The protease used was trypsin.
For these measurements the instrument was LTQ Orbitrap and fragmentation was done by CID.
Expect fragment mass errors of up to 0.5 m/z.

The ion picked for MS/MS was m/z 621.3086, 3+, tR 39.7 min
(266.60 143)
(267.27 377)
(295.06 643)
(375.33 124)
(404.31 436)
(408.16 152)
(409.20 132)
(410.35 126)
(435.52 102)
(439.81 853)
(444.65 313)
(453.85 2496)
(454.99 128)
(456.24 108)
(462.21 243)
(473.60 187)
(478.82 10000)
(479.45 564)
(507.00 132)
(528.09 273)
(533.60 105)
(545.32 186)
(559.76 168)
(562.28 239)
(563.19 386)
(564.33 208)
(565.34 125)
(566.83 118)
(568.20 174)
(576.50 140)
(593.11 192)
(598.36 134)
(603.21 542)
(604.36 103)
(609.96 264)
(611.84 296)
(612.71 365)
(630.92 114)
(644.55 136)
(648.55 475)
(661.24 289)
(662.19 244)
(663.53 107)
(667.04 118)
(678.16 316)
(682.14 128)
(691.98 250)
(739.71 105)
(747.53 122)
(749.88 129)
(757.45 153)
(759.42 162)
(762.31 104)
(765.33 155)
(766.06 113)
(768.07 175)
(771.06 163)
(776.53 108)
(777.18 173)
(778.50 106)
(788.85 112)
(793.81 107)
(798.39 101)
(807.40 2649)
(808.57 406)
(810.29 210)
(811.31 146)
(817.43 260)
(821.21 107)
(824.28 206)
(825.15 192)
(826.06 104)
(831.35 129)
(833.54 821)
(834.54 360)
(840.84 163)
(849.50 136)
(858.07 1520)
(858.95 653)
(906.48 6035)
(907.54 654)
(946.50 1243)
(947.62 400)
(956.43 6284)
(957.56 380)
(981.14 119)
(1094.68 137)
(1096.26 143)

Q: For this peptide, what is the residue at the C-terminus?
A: Lysine (K).

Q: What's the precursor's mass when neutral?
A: 1860.904 Da, where the mass equals 3 times (m/z − 1.00728).

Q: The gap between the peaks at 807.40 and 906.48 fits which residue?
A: The spacing comes out at 99.08. That corresponds to valine (V), residue mass 99.07.

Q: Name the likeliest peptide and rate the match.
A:
  RLADFFGVPEYSM(ox)SVK, 99%

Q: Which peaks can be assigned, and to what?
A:
y(8)++	478.82
y(8)+	956.43
b(8)+	906.48
b(7)+	807.40
b(8)++	453.85
b(15)++	858.07
b(8)+ 13C	907.54
b(5)+	603.21
b(11)++	648.55
b(7)++	404.31
b(7)+ 13C	808.57
y(8)+ 13C	957.56
b(12)++	691.98
y(4)-H2O+	462.21
b(5)+ 13C	604.36

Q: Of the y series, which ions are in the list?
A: y8.

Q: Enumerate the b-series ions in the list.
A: b5, b7, b8, b11, b12 and b15.

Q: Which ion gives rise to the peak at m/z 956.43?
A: The identity of the m/z 956.43 peak is y(8)+: the last 8 residues (PEYSMSVK), charge 1+.